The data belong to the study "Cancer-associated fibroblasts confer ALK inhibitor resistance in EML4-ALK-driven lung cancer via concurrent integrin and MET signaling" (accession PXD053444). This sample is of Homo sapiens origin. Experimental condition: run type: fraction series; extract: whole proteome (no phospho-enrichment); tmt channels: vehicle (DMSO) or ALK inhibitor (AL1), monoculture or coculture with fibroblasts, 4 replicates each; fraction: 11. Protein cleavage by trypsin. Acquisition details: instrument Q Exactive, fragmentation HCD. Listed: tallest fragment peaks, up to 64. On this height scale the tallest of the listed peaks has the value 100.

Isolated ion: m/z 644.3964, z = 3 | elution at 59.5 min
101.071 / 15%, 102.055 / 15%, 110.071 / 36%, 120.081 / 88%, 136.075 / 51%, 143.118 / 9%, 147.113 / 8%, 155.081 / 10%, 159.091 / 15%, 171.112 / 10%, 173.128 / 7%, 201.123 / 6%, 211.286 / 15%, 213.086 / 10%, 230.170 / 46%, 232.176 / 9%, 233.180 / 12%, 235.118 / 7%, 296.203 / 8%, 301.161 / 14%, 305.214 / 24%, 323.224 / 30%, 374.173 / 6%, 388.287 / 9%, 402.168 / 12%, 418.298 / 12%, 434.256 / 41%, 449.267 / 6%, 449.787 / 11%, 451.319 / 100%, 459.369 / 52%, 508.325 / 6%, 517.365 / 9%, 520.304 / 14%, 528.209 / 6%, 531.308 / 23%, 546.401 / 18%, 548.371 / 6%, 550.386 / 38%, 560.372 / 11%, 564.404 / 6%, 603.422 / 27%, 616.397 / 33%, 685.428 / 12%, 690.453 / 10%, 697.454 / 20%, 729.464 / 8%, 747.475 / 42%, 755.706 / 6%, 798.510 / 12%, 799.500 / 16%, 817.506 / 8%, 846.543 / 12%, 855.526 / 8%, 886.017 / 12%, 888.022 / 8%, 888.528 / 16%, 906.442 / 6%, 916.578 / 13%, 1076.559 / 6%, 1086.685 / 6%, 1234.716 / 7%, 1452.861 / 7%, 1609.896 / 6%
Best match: [TMTpro]-LRQIFNGTFVK[TMTpro], probability 99%
Modifications: a TMTpro tag on the N-terminus and a TMTpro tag on K11
Molecular formula: C78[13C]14H149N19[15N]4O21
Monoisotopic mass: 1930.1649 Da
Share of listed intensity explained: 31%
Cleavages seen: 6 of 10
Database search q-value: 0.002
Protein match: Large ribosomal subunit protein uL30 (RPL7, P18124)
Protein positions: 114-124
Protein's organism: Homo sapiens
Identified fragments: 451.32: y1+, 550.39: y2+, 697.45: y3+, 798.51: y4+, 855.53: y5+, 418.30: b1+, 1234.72: b8+, 685.43: b3-NH3+, 546.40: a2+, 101.07: immonium Q, 120.08: immonium F, 305.21: whole tag